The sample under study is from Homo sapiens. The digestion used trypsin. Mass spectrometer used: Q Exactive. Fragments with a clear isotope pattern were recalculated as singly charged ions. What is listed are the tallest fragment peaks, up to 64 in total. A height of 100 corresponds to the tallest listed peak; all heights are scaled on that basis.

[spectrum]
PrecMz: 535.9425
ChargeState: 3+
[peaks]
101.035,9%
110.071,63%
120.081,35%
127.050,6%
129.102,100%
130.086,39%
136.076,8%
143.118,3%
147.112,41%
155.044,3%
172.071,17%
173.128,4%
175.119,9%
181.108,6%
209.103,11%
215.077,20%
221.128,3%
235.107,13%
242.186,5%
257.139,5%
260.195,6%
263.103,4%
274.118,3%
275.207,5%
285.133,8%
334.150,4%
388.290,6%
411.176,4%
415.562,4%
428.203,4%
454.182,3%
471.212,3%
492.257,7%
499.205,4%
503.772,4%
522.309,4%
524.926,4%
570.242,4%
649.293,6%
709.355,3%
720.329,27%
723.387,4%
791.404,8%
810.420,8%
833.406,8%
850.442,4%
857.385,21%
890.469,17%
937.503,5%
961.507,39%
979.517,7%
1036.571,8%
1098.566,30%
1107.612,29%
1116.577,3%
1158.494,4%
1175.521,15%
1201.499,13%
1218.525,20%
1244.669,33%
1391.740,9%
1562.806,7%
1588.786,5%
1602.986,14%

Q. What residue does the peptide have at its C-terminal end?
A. It is lysine (K).

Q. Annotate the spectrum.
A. y1 (147.11); y2 (275.21); y3 (388.29); y7 (937.50); y8 (1036.57); y9 (1107.61); y10 (1244.67); y10 3+ (415.56); y11 (1391.74); b1 (101.04); b2 (215.08); b4 (499.21); b5 (570.24); b10 (1218.53); y1-H2O (129.10); y1-NH3 (130.09); b10-NH3 (1201.50); a3 (334.15); a4 (471.21); internal-HA-CO (181.11); internal-HA (209.10); internal-LK (242.19); internal-FH-CO (257.14); internal-FH (285.13); imm(H) (110.07); imm(F) (120.08); imm(Y) (136.08)

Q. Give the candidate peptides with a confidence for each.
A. (+43.01)-GNFHAVYRDDLKK (highly likely, 85%)